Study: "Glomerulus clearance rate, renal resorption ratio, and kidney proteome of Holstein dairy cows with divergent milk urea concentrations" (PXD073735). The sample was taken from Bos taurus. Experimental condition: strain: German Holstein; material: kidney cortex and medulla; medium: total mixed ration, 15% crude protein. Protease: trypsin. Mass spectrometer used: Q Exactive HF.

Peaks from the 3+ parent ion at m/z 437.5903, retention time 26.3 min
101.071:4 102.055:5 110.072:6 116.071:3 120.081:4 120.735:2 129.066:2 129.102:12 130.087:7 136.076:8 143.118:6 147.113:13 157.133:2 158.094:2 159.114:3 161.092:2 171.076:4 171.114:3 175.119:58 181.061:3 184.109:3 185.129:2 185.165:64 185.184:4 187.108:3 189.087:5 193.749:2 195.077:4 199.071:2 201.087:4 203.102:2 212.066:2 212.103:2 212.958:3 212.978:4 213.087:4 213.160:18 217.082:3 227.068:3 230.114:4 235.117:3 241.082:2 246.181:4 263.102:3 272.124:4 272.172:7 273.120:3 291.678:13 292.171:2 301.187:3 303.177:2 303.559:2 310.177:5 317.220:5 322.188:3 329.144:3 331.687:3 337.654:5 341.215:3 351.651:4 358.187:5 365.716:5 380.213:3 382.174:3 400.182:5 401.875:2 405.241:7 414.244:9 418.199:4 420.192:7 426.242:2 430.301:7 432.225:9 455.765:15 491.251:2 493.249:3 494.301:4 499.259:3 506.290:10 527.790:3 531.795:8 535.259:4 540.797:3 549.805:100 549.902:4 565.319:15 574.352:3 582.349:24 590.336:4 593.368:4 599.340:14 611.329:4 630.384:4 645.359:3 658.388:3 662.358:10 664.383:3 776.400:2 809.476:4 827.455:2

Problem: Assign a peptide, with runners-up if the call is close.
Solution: LVSTTGAVPGRPR
Estimated confidence: near certain

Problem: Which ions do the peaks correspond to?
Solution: [(549.805, "y11 2+"), (185.165, "a2"), (175.119, "y1"), (582.349, "y5"), (213.160, "b2"), (455.765, "y9 2+"), (565.319, "y5-NH3"), (599.340, "y12 2+"), (291.678, "y5 2+"), (506.290, "y10 2+"), (405.241, "y8 2+"), (272.172, "y2"), (143.118, "int. AV-CO"), (189.087, "int. ST"), (230.114, "int. TGA"), (809.476, "y8"), (171.076, "int. ST-H2O"), (590.336, "y12-H2O 2+"), (101.071, "int. GA-CO"), (540.797, "y11-H2O 2+"), (187.108, "int. VS"), (341.215, "y6 2+"), (159.114, "int. VS-CO"), (171.114, "int. AV"), (161.092, "int. ST-CO"), (158.094, "y1-NH3"), (212.103, "int. TGA-H2O"), (129.066, "int. GA"), (203.102, "int. TT")]